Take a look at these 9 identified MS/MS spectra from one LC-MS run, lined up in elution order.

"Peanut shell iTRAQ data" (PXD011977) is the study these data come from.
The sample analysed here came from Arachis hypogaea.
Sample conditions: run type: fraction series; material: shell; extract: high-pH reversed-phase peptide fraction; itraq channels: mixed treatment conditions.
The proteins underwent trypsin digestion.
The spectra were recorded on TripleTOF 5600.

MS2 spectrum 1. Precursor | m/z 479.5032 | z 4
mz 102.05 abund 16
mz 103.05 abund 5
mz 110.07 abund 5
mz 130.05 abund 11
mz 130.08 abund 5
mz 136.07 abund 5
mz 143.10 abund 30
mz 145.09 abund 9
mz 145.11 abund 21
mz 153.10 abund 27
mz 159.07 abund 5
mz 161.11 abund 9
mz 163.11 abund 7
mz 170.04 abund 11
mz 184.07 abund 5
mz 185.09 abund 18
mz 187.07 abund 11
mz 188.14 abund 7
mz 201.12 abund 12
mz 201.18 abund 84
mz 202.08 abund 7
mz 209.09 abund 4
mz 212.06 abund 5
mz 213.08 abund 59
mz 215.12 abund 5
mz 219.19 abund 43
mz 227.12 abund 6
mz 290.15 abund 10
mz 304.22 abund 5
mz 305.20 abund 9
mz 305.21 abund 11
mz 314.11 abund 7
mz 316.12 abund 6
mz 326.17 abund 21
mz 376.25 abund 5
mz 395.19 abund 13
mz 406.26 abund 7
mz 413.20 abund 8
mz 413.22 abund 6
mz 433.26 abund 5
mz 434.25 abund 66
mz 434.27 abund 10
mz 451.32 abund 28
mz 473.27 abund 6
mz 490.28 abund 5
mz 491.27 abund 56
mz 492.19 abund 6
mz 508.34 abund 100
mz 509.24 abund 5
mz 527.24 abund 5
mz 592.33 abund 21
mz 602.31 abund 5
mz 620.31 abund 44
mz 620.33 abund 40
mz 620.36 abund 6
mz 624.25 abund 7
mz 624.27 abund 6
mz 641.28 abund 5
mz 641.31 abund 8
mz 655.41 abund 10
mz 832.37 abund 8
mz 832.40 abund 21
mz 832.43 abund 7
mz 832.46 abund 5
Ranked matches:
* (+304.21)-EGEPDLSNNFGK(+304.21) | 99%
Peak assignments:
451.32: y1
508.34: y2
655.41: y3
434.25: b1
491.27: b2
620.31: b3
832.40: b5
473.27: b2-18
602.31: b3-18
406.26: a1
592.33: a3
326.17: int(PDL)
527.24: int(PDLSN)
305.21: intact tag

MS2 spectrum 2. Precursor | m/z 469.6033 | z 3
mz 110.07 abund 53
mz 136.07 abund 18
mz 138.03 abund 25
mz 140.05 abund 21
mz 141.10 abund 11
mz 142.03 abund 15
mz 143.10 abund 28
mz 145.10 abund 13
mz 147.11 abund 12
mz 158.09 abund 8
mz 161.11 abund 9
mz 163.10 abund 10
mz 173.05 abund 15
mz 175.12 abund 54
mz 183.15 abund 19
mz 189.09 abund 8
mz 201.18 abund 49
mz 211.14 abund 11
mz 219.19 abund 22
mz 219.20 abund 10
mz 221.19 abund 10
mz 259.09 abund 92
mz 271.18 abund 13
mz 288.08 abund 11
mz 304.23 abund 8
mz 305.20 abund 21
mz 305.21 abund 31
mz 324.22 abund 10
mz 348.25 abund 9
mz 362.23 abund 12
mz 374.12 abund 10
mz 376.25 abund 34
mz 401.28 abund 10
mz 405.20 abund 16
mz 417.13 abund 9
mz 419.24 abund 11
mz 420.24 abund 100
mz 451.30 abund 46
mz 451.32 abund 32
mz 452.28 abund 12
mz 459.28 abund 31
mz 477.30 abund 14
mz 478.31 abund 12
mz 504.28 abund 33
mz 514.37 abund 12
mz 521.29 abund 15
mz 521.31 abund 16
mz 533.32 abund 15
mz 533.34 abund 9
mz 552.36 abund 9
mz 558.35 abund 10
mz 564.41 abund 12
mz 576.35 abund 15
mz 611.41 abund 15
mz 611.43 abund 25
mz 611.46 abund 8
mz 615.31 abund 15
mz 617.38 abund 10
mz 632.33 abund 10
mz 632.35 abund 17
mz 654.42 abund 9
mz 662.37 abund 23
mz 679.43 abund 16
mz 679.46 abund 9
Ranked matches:
* (+304.21)-DIELQVTER | 99%
Peak assignments:
504.28: y4
632.33: y5
420.24: b1
533.32: b2
662.37: b3
158.09: y1-17
615.31: y5-17
305.21: intact tag

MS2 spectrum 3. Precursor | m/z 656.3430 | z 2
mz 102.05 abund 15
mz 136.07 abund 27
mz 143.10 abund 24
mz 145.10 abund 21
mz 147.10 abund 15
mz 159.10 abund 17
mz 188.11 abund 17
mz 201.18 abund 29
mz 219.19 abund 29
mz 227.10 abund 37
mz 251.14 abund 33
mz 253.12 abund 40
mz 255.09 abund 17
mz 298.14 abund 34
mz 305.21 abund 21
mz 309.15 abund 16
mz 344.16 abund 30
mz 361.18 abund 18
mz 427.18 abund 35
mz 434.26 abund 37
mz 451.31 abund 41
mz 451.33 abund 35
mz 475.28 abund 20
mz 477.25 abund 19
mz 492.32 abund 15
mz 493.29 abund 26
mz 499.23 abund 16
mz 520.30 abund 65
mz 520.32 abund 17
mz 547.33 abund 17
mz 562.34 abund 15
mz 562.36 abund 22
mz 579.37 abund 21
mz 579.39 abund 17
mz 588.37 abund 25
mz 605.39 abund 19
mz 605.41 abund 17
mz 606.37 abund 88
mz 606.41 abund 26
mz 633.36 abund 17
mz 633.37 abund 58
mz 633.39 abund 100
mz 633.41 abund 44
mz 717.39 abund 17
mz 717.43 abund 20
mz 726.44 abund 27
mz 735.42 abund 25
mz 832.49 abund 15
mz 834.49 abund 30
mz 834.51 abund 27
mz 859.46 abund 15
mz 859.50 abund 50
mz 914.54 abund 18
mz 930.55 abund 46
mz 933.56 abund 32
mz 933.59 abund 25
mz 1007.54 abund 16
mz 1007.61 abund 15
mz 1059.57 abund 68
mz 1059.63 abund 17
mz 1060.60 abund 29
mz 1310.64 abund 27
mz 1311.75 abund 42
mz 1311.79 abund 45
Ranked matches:
* (+304.21)-TNLPEAEFS | 95%
Peak assignments:
253.12: y2
520.30: b2
633.39: b3
859.50: b5
1059.57: b7
605.39: a3
305.21: intact tag

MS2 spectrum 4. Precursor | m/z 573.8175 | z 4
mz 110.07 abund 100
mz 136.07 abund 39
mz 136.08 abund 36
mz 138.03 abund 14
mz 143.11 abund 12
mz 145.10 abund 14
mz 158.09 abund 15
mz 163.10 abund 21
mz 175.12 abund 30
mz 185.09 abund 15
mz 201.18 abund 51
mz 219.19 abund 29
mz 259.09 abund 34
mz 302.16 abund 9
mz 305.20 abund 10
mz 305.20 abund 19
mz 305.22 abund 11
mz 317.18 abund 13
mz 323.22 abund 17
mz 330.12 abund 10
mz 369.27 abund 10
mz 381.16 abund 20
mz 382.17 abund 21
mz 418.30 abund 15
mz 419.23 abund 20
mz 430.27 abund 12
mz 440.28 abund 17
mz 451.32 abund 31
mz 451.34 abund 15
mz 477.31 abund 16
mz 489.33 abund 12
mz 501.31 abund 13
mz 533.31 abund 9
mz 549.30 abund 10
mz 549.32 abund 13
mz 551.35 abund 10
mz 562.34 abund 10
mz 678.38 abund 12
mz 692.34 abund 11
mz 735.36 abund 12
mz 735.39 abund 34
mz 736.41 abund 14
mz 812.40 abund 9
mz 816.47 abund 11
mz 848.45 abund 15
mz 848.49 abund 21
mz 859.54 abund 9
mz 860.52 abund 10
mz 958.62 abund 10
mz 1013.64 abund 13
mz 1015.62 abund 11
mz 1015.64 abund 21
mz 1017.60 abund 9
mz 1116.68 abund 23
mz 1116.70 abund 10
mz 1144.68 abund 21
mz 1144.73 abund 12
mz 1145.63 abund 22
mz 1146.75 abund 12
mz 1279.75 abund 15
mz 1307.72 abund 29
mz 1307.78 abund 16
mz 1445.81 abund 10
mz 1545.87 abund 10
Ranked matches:
* (+304.21)-GRLEVVGEYHLGEFINR | 99%
Peak assignments:
175.12: y1
549.32: y4
678.38: y5
735.39: y6
848.45: y7
859.54: b5
430.27: b5^2+
958.62: b6
1015.62: b7
1144.68: b8
1307.72: b9
158.09: y1-17
501.31: b2-17
1116.68: a8
1279.75: a9
136.08: imm. Y
305.22: intact tag

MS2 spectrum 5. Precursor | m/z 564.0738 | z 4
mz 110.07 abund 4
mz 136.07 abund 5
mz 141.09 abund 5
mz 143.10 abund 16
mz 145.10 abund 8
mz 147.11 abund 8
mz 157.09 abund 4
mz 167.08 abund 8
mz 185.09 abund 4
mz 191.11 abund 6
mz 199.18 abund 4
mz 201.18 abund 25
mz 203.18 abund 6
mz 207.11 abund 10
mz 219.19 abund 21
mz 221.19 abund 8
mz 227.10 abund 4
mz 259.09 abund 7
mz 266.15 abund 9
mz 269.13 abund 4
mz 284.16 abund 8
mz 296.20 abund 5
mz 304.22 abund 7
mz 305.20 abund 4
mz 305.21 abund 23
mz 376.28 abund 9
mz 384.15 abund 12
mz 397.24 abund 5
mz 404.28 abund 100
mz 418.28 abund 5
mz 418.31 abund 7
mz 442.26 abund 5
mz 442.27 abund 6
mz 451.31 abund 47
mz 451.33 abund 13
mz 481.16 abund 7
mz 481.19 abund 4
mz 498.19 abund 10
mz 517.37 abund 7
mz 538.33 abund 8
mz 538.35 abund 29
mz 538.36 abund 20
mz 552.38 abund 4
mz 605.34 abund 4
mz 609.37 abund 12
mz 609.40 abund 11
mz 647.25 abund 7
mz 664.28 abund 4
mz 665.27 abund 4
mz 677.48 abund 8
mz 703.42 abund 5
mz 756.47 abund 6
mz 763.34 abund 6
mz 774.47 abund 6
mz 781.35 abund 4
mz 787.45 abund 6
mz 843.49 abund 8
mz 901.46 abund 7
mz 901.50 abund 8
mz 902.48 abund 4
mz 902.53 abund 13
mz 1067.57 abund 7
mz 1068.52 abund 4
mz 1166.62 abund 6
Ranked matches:
* (+304.21)-VPGNDNPSVLISFASK(+304.21) | 90%
Peak assignments:
451.31: y1
538.35: y2
609.40: y3
305.20: y3^2+
756.47: y4
843.49: y5
404.28: b1
901.46: b6
296.20: y3-18^2+
1068.52: b8-17
1166.62: b9-18
376.28: a1
266.15: int(PSV-18)
269.13: int(PGN)
284.16: int(PSV)
498.19: int(PGNDN)

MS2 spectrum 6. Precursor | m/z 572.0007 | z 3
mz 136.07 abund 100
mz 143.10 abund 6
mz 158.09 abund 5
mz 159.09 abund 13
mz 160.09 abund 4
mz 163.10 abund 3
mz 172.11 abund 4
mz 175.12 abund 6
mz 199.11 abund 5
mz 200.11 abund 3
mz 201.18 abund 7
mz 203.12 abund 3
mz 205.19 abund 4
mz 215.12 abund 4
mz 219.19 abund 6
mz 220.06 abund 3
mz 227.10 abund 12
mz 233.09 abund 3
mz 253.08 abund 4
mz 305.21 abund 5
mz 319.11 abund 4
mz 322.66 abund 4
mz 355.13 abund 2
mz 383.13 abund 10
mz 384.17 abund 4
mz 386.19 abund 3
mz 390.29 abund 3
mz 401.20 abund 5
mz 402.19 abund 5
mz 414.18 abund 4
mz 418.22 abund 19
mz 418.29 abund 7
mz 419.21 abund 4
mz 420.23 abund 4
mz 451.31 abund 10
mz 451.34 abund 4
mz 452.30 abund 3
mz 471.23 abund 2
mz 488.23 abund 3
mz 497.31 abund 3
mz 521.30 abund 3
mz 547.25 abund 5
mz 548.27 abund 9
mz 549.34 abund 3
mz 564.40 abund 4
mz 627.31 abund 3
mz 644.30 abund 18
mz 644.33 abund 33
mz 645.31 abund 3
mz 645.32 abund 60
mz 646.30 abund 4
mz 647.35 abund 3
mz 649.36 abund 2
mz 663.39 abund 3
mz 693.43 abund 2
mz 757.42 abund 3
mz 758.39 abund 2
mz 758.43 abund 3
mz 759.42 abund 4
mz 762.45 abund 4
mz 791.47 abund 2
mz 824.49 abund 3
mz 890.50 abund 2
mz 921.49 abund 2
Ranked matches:
* (+304.21)-LMNQVMELK(+304.21) | 90%
Peak assignments:
451.31: y1
564.40: y2
693.43: y3
824.49: y4
418.29: b1
549.34: b2
663.39: b3
890.50: b5

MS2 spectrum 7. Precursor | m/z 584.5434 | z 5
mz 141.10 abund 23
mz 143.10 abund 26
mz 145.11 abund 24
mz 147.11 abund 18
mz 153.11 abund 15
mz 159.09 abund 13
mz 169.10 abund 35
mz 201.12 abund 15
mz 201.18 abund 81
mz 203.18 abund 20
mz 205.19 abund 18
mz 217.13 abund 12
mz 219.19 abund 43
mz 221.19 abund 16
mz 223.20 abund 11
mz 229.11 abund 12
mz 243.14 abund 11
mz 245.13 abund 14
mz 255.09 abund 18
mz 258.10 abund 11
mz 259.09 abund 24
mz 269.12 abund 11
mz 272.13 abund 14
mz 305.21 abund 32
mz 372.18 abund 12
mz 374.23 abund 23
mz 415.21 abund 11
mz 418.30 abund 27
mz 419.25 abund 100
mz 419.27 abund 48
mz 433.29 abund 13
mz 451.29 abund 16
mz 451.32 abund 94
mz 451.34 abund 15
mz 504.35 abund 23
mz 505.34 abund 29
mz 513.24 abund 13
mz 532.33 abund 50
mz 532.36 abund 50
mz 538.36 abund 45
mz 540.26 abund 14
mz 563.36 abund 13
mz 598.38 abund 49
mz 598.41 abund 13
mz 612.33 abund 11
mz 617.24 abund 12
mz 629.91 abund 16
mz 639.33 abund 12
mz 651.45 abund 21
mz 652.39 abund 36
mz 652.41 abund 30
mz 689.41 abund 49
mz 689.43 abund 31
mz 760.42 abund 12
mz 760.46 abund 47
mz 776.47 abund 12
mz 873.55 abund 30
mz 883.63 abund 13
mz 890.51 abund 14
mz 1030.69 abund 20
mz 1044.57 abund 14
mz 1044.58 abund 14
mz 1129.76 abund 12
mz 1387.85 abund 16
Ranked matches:
* (+304.21)-NLPFNATVEQLEEVFK(+304.21)K(+304.21) | 99%
Peak assignments:
451.32: y1
883.63: y2
1030.69: y3
1129.76: y4
629.91: y5^2+
1387.85: y6
419.25: b1
532.33: b2
776.47: b4
890.51: b5
1044.57: b7-18
504.35: a2
372.18: int(LEE)

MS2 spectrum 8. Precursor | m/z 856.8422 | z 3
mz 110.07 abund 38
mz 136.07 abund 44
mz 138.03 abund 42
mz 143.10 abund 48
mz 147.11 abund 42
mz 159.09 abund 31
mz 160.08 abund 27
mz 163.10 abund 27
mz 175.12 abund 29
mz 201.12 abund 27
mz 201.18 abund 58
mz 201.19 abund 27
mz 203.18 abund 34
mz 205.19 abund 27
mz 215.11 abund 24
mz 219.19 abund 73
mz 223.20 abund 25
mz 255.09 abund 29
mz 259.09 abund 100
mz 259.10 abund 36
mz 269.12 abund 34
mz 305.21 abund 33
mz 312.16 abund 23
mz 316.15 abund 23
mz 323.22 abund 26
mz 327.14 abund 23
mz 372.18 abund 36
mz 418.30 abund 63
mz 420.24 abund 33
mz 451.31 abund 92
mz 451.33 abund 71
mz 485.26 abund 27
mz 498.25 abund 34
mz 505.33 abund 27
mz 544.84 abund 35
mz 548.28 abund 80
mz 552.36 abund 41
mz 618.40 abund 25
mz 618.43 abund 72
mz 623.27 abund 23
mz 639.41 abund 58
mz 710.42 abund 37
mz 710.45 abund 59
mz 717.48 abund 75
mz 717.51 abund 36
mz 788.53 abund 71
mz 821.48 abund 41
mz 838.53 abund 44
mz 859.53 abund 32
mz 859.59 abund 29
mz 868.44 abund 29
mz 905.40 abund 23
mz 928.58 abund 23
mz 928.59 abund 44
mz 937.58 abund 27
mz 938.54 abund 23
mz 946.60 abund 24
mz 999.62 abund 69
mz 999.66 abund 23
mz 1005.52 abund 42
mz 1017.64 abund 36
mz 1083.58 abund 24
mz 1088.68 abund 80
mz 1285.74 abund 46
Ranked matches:
* (+304.21)-LSLVAASAAQSAASVVQASTK(+304.21) | 99%
Peak assignments:
451.31: y1
552.36: y2
639.41: y3
710.42: y4
937.58: y6
418.30: b1
505.33: b2
618.43: b3
717.48: b4
788.53: b5
946.60: b7
1017.64: b8
1088.68: b9
821.48: y5-17
928.58: b7-18
999.62: b8-18
1285.74: b11-18
305.21: intact tag

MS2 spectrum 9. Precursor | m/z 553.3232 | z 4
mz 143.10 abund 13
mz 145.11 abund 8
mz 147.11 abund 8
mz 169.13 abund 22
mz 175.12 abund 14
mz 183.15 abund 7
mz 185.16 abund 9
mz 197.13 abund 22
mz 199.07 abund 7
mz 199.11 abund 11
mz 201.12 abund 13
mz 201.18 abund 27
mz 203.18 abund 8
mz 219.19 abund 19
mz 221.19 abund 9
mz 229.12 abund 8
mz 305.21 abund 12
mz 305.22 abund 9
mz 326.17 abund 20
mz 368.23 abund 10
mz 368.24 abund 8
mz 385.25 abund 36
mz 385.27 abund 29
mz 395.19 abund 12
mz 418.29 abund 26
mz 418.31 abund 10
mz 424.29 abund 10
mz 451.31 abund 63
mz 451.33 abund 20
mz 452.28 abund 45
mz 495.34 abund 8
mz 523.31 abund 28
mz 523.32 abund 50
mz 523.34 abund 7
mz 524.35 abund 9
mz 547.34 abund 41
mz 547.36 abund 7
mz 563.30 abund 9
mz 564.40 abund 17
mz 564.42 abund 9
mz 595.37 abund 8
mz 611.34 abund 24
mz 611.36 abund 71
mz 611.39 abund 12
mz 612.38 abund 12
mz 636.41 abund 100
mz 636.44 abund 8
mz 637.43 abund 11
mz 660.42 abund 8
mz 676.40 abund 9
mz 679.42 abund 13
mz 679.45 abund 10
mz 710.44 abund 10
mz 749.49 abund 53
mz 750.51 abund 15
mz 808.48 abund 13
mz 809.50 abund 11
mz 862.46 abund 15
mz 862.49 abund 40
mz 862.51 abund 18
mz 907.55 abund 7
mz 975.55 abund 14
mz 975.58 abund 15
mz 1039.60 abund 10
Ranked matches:
* (+304.21)-LELSDIPVESLVPEPLR | 99%
Peak assignments:
175.12: y1
385.25: y3
611.34: y5
418.29: b1
547.34: b2
660.42: b3
862.49: b5
975.58: b6
368.23: y3-17
326.17: int(DIP)